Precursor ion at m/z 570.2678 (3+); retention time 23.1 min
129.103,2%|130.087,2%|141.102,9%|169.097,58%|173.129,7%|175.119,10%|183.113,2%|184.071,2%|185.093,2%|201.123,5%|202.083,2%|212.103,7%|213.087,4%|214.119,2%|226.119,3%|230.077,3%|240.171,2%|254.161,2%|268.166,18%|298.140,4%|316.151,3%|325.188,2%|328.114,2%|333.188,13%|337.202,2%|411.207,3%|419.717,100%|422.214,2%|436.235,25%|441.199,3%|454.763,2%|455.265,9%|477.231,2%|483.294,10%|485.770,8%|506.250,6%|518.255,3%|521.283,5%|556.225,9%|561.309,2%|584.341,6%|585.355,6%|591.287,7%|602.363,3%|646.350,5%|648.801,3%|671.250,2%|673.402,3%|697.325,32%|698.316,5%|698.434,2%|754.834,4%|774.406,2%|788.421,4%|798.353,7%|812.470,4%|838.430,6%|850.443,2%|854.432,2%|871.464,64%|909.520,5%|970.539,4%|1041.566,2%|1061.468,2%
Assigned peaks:
173.13: a2
175.12: y1
183.11: b2-H2O
201.12: b2
298.14: b3-H2O
316.15: b3
328.11: internal DPD
333.19: y3
411.21: y7-NH3 2+
419.72: y7 2+
441.20: internal DPDL
477.23: y8 2+
506.25: internal DPRH
556.23: internal PDLDD
591.29: y10 2+
648.80: y11 2+
697.33: y12 2+
754.83: y13 2+
798.35: y14 2+
838.43: y7
Top hit: LSDPDLDDPRHDTGR
Estimated confidence: almost certain, 99%
Mods: none; Elemental formula: C69H109N23O28; Theoretical neutral mass: 1707.7812 Da; Matched intensity: 42%; Bond coverage: 9 of 14; Measured neutral mass: 1707.782 Da; Order not fixed by the main ion series: L6-D7, P9-D12, T13-G14
Looks chimeric with: GGVAHVLTDADATRPTK/3 at m/z 570.30, with b3 214.12, b5 422.21, b6 521.28, y5 602.36, y6 673.40, y7 788.42, b9 850.44

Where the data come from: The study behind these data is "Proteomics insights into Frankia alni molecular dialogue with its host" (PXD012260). Species: Frankia alni ACN14a. Experimental condition: strain: ACN14a. Protease: trypsin. The spectra were recorded on Q Exactive.